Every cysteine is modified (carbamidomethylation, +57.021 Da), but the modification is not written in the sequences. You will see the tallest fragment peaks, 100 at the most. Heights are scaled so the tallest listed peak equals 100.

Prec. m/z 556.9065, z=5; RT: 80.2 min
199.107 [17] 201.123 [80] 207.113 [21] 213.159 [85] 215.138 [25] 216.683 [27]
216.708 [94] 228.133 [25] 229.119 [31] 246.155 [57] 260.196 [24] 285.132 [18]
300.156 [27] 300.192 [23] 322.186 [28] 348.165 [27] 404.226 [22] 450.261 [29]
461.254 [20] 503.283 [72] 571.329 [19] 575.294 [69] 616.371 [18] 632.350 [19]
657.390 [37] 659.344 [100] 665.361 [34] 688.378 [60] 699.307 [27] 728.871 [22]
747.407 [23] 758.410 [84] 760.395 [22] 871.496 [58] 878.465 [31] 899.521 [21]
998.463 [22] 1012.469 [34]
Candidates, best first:
1. QVHINIVEIKSPDLDAHLVGENIAR (90%)
Mods: none | Matched intensity: 40% | Backbone bonds with an ion: 6 of 24 | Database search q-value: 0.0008 | Measured neutral mass: 2779.496 Da
Ion assignments: 228.13 [b2], 246.16 [y2], 300.16 [internal LDA], 322.19 [internal AHL], 348.17 [b3-NH3], 575.29 [b5-NH3], 659.34 [y6], 688.38 [b6-NH3], 758.41 [y7], 760.40 [y14(2+)], 871.50 [y8], 878.47 [b16-NH3(2+)]

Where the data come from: organism=Streptococcus mutans serotype C. Experimental condition: material: cytoplasmic membrane; medium: Terleckyj defined medium; genotype: srtA deletion. Digested with trypsin. Source instrument: Q Exactive HF.